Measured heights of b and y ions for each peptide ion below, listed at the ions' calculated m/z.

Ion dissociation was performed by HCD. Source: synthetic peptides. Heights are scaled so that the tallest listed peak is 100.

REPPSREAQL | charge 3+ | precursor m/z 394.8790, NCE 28
132.1019;44.3 (y(1))
286.1510;81.5 (b(2))
362.1985;26.4 (b(6)^2)
383.2037;28.1 (b(3))
426.7198;79.9 (b(7)^2)
449.2431;4.2 (y(8)^2)
462.2383;100.0 (b(8)^2)
526.2676;71.2 (b(9)^2)
567.2885;8.0 (b(5))

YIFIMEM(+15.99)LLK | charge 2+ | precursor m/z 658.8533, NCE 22
147.1128;16.8 (y(1))
277.1547;72.2 (b(2))
424.2231;22.8 (b(3))
520.7796;21.4 (y(8)^2)
537.3071;12.0 (b(4))
649.3589;24.9 (y(5))
780.3994;33.3 (y(6))
893.4835;35.4 (y(7))
1040.5519;100.0 (y(8))

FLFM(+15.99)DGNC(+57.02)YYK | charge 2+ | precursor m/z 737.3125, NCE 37
147.1128;50.0 (y(1))
261.1598;100.0 (b(2))
310.1761;72.0 (y(2))
408.2282;7.3 (b(3))
473.2395;42.3 (y(3))
633.2701;37.3 (y(4))
747.3130;15.5 (y(5))
804.3345;72.8 (y(6))
919.3615;91.7 (y(7))
1066.3969;22.0 (y(8))
1213.4652;14.0 (y(9))

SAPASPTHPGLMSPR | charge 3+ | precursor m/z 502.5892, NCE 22
159.0764;16.5 (b(2))
256.1292;5.6 (b(3))
327.1663;2.9 (b(4))
379.2049;27.4 (y(7)^2)
414.1983;1.5 (b(5))
447.7343;2.0 (y(8)^2)
498.2582;2.0 (y(9)^2)
546.7845;16.9 (y(10)^2)
590.3006;40.5 (y(11)^2)
625.8192;27.5 (y(12)^2)
660.3497;5.7 (y(6))
674.3455;100.0 (y(13)^2)
757.4025;6.8 (y(7))

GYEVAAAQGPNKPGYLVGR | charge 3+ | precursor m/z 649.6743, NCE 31
175.1190;12.0 (y(1))
221.0921;47.4 (b(2))
232.1404;8.1 (y(2))
331.2088;3.4 (y(3))
350.1347;38.1 (b(3))
444.2929;3.0 (y(4))
445.2664;3.8 (y(8)^2)
449.2031;7.3 (b(4))
520.2402;14.6 (b(5))
550.8142;4.5 (y(10)^2)
579.3250;34.0 (y(11)^2)
591.2773;3.6 (b(6))
643.3542;12.7 (y(12)^2)
678.8727;29.6 (y(13)^2)
714.3913;52.1 (y(14)^2)
749.9099;100.0 (y(15)^2)
761.4304;33.9 (y(7))
799.4441;51.3 (y(16)^2)
863.9654;34.1 (y(17)^2)
1100.6211;7.4 (y(10))
1157.6426;8.7 (y(11))

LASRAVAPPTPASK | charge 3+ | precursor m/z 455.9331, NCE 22
147.1128;0.8 (y(1))
185.1284;5.6 (b(2))
201.6210;0.6 (y(4)^2)
299.6872;6.0 (b(6)^2)
300.6712;1.7 (y(6)^2)
335.2057;14.2 (b(7)^2)
349.1976;100.0 (y(7)^2)
383.7321;17.7 (b(8)^2)
384.7162;4.9 (y(8)^2)
402.2347;10.0 (y(4))
432.2585;1.8 (b(9)^2)
482.7823;2.4 (b(10)^2)
499.2987;1.5 (b(5))
503.2824;4.4 (y(5))
591.3355;22.8 (y(12)^2)
598.3671;13.0 (b(6))
600.3351;43.4 (y(6))
626.8541;20.1 (y(13)^2)
669.4042;75.6 (b(7))
697.3879;32.7 (y(7))
768.4250;4.3 (y(8))

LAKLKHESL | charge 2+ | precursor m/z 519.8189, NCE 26
110.0706;1.0 (immonium H)
132.1019;6.6 (y(1))
185.1284;17.2 (b(2))
219.1339;23.4 (y(2))
313.2234;10.6 (b(3))
348.1765;6.3 (y(3))
410.7556;39.7 (b(7)^2)
426.3075;27.0 (b(4))
427.7584;100.0 (y(7)^2)
454.2716;69.7 (b(8)^2)
463.2769;96.6 (y(8)^2)
485.2354;38.6 (y(4))
554.4025;17.5 (b(5))
613.3304;33.0 (y(5))
691.4614;6.6 (b(6))
726.4145;52.7 (y(6))
820.5040;19.3 (b(7))
854.5094;41.2 (y(7))
907.5359;3.0 (b(8))
925.5466;14.5 (y(8))

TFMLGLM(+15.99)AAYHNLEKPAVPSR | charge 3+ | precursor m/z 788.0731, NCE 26
175.1190;4.4 (y(1))
249.1234;46.0 (b(2))
359.2037;8.2 (y(3))
380.1638;41.7 (b(3))
493.2479;7.9 (b(4))
550.2694;4.7 (b(5))
624.3464;15.9 (y(11)^2)
626.3621;27.8 (y(6))
705.8781;8.7 (y(12)^2)
741.3966;16.4 (y(13)^2)
776.9152;28.0 (y(14)^2)
850.4329;39.3 (y(15)^2)
883.4996;4.2 (y(8))
906.9749;21.3 (y(16)^2)
935.4857;100.0 (y(17)^2)
952.4631;14.9 (b(9))
952.9735;9.2 (b(17)^2)
992.0276;49.8 (y(18)^2)
1002.5077;4.0 (b(18)^2)
1057.5479;42.7 (y(19)^2)

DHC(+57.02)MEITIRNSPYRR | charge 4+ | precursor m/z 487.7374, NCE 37
127.0502;2.4 (b(2)^2)
175.1190;100.0 (y(1))
253.0931;95.7 (b(2))
396.7092;5.0 (y(6)^2)
413.1238;17.9 (b(3))
425.9142;30.9 (y(10)^3)
468.9284;12.2 (y(11)^3)
512.6086;37.4 (y(12)^3)
531.3018;4.5 (y(8)^2)
544.1642;6.0 (b(4))
565.9521;60.9 (y(13)^3)
581.8256;16.7 (y(9)^2)
591.3362;4.6 (y(4))
638.3677;22.4 (y(10)^2)
673.2068;10.9 (b(5))
702.8890;44.9 (y(11)^2)
768.4092;12.3 (y(12)^2)